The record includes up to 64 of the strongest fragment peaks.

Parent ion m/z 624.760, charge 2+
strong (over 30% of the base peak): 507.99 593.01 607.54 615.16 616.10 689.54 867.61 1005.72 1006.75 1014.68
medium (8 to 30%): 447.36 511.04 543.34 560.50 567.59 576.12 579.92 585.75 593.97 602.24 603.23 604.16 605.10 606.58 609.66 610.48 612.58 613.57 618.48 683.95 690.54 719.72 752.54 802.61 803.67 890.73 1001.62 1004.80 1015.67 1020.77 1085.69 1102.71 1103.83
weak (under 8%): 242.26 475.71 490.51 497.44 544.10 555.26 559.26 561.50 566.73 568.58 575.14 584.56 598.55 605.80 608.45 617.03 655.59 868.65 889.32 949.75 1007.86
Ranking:
1) YAM[+15.9949]DDM[+15.9949]LETK, probability 99%
Neutral mass: 1247.505 Da; Residues the ladder does not order: L7-E8
Fragment matches: 490.51 (y4); 497.44 (b4); 507.99 (y8 2+); 543.34 (y9 2+); 612.58 (b5); 616.10 (precursor-H2O 2+); 752.54 (y6); 867.61 (y7); 868.65 (y7 isotope); 1001.62 (b8); 1014.68 (y8); 1015.67 (y8 isotope); 1085.69 (y9); 1102.71 (b9)

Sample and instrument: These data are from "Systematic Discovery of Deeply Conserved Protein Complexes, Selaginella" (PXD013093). Sample source (organism): Selaginella moellendorffii. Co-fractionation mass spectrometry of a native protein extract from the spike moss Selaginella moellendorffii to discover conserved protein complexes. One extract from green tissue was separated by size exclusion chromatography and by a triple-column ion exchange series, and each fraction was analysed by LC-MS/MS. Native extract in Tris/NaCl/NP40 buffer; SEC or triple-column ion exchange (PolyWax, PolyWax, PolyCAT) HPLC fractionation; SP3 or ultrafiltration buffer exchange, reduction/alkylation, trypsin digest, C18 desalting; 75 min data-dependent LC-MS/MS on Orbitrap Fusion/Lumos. Conditions of this sample: run type: fraction series; material: green tissue; extract: native protein extract, size exclusion chromatography; fraction: SEC fraction 20. The digesting enzyme was trypsin. Measured on Orbitrap Fusion Lumos. Fragment m/z values are accurate only to about 0.5.